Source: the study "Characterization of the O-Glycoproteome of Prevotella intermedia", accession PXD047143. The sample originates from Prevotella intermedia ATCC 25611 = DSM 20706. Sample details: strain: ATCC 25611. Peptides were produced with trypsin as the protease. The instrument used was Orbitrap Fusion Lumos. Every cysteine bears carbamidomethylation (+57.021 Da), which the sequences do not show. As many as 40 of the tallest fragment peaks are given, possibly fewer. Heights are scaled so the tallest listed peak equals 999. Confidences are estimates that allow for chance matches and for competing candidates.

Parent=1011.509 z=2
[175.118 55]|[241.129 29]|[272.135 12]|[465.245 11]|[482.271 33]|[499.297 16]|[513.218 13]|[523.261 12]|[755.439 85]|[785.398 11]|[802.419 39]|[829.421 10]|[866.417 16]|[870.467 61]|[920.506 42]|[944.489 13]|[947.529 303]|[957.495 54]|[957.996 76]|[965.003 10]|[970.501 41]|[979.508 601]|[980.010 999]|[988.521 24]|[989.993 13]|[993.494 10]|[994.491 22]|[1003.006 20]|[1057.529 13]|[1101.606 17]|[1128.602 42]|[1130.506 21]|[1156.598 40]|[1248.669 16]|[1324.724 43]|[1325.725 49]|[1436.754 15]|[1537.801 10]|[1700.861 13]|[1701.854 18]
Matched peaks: y1 +R (175.118) | y4 +ANY (523.261) | y7 +PVM(ox) (866.417) | b8 (970.501) | b9 +S (1057.529) | b10 +V (1156.598) | y7-CH4SO (802.419) | y9-CH4SO (988.521) | y10-CH4SO (1101.606) | y11-CH4SO (1248.669) | y13-CH4SO (1436.754) | y14-CH4SO (1537.801) | y15-CH4SO (1700.861) | b2-NH3 (241.129) | a10 (1128.602) | precursor-CH4SO++ (979.508) | precursor-CH4SO++ 13C (980.010) | y15-CH4SO 13C (1701.854)
Ranking:
* TRYTSTFLSVPVM(ox)ANYR	90%
Mods: oxidation on M13 | Chemical formula: C90H140N24O27S | Theoretical neutral mass: 2021.0040 Da | Backbone bonds with an ion: 5 of 16 | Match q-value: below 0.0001 | Precursor neutral mass: 2021.003 Da | Order not shown by the fragments: T1-L8, P11-M13, A14-Y16